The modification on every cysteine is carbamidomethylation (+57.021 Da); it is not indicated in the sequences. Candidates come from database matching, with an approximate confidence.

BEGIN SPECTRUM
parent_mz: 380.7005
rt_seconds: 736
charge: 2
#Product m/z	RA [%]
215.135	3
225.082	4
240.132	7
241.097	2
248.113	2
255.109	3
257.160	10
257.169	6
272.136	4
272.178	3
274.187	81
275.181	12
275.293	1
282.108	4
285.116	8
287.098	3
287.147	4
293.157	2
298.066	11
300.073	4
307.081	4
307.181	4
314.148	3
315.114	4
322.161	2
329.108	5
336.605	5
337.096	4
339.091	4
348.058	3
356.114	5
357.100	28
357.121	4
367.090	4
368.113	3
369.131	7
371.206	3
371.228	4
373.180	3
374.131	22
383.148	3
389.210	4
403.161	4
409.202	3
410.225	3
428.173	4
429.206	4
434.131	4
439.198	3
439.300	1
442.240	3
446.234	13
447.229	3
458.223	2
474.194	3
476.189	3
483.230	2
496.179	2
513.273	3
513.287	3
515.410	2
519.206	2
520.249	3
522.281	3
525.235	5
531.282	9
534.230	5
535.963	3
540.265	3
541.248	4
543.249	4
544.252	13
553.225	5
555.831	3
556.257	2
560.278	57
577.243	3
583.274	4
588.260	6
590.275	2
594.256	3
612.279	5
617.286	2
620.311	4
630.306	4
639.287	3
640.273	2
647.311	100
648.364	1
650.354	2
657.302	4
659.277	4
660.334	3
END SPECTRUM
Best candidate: LSNGDVR
Estimated probability: 99%
Could also be: none in contention
Mods: none
Chemical formula: C30H53N11O12
Calculated monoisotopic mass: 759.3875 Da
Explained intensity: 47%
Bonds covered: 5 of 6
Taxon: Caulobacter vibrioides
Cleavage: one end was not made by the enzyme
Residues whose order the peaks leave open: V6-R7
Fragment ions:
mz,ion
274.187,y2
389.210,y3
446.234,y4
560.278,y5
647.311,y6
257.160,y2-NH3
371.206,y3-H2O
429.206,y4-NH3
543.249,y5-NH3
287.098,internal-NGD
374.131,internal-SNGD

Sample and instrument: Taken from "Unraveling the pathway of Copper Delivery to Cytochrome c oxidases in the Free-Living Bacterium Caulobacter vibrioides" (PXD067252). Material from Caulobacter vibrioides NA1000 was analysed. Sample conditions: strain: NA1000; material: whole cells. The digesting enzyme was trypsin. Measurements were performed with timsTOF Pro as the instrument.